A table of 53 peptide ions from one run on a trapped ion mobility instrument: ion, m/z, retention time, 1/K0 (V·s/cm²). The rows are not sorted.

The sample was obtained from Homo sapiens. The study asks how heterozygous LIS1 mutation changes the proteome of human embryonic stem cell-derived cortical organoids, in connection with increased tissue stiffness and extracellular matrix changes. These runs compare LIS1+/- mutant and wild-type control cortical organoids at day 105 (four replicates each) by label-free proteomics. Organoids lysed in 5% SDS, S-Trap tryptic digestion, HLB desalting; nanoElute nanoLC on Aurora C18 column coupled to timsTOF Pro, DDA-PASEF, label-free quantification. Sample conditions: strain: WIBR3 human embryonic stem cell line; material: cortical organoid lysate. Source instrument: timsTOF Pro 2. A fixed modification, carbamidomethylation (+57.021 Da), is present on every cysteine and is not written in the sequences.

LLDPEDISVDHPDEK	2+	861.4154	44.3	1.066
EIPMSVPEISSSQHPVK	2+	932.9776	46.1	1.146
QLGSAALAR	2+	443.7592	17.1	0.773
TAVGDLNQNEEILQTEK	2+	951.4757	45.1	1.072
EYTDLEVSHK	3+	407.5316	17.8	0.717
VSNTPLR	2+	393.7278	8.1	0.710
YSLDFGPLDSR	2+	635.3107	58.7	0.902
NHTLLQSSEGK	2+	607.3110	8.2	0.880
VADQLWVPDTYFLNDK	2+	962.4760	75.8	1.080
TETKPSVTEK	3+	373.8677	3.9	0.682
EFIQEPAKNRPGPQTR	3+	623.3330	18.2	0.819
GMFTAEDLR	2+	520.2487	40.3	0.841
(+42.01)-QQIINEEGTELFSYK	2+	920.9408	54.6	1.063
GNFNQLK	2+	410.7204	43.8	0.736
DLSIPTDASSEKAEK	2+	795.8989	28.9	1.011
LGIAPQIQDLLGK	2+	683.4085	70.6	0.937
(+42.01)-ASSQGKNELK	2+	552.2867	6.9	0.882
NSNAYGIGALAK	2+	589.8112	34.3	0.869
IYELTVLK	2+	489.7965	49.4	0.818
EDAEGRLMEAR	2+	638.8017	19.5	0.909
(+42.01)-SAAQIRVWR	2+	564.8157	38.6	0.846
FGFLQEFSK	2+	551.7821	60.1	0.836
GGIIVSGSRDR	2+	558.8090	35.7	0.849
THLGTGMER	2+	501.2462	7.6	0.809
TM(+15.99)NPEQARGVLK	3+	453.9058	20.3	0.720
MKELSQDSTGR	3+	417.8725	7.1	0.726
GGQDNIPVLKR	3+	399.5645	22.4	0.687
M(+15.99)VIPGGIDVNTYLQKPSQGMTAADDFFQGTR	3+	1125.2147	77.2	1.048
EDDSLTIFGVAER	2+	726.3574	61.5	0.943
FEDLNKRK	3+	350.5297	3.7	0.643
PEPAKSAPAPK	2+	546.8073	4.0	0.857
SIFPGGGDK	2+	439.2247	23.5	0.743
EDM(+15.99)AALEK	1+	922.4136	7.3	1.269
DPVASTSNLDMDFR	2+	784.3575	52.8	0.980
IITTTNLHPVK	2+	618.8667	23.4	0.919
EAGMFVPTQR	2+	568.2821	32.2	0.842
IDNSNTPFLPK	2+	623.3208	38.1	0.906
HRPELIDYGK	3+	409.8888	23.7	0.753
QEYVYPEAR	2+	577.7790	22.4	0.875
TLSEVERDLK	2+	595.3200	35.2	0.910
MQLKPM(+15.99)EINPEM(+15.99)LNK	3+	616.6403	40.6	0.829
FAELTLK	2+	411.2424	37.9	0.725
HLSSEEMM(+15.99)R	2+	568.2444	6.9	0.855
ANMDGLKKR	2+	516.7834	1.6	0.807
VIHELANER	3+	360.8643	11.5	0.678
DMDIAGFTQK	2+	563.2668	46.2	0.843
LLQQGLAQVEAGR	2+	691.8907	40.9	0.932
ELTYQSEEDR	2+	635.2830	16.4	0.905
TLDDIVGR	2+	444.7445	31.5	0.770
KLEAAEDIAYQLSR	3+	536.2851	50.1	0.755
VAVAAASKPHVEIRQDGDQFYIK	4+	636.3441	46.1	0.903
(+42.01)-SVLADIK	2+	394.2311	45.8	0.732
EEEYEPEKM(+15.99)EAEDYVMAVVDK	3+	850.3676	62.1	0.913